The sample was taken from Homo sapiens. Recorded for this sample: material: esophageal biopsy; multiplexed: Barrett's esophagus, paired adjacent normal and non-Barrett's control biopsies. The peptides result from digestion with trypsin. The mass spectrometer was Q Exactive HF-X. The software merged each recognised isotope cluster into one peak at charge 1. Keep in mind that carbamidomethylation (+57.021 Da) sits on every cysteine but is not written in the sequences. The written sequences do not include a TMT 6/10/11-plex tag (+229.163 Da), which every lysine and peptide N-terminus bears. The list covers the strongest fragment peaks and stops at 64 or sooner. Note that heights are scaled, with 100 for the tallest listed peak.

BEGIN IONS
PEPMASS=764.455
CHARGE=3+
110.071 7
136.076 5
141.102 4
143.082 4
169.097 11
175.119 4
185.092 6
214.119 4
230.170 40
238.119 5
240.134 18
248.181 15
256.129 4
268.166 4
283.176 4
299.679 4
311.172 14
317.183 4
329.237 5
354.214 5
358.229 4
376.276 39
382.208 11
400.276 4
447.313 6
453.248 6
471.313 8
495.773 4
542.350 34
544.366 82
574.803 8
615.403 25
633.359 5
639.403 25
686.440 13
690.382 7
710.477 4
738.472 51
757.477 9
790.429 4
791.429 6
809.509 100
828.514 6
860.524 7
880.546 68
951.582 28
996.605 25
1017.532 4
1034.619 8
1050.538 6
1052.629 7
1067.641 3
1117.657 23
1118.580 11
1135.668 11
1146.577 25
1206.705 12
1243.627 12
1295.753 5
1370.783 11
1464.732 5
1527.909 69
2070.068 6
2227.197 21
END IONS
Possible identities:
#1 VAAAPVAAATTAAPAAAAAPAK (prob. 0.99)
Modified residues: only the fixed ones; Elemental formula: C97[13C]8H177N25[15N]2O29; Explained intensity: 70%; Protein: Large ribosomal subunit protein uL10 (RPLP0, P05388); Taxon: Homo sapiens; Precursor neutral mass: 2290.343 Da; Cleavage: one end was not made by the enzyme; Stretches of unproven order: T11-A12, P14-A15
Identified fragments:
y1: 376.276
y2: 447.313
y3: 544.366
y4: 615.403
y5: 686.440
y6: 757.477
y7: 828.514
y9: 996.605
y10: 1067.641
b1: 329.237
b2: 400.276
b3: 471.313
b4: 542.350
b5: 639.403
b6: 738.472
b7: 809.509
b8: 880.546
b9: 951.582
b10: 1052.629
b13: 1295.753
b10-H2O: 1034.619
b11-H2O: 1135.668
b12-H2O: 1206.705
a6: 710.477
internal-AP-CO: 141.102
internal-AA: 143.082
internal-AP: 169.097
internal-AAA: 214.119
internal-AAP: 240.134
internal-APV: 268.166
internal-AAAP: 311.172
internal-PAAAA: 382.208
internal-PAAAAA: 453.248
cleaved tag: 230.170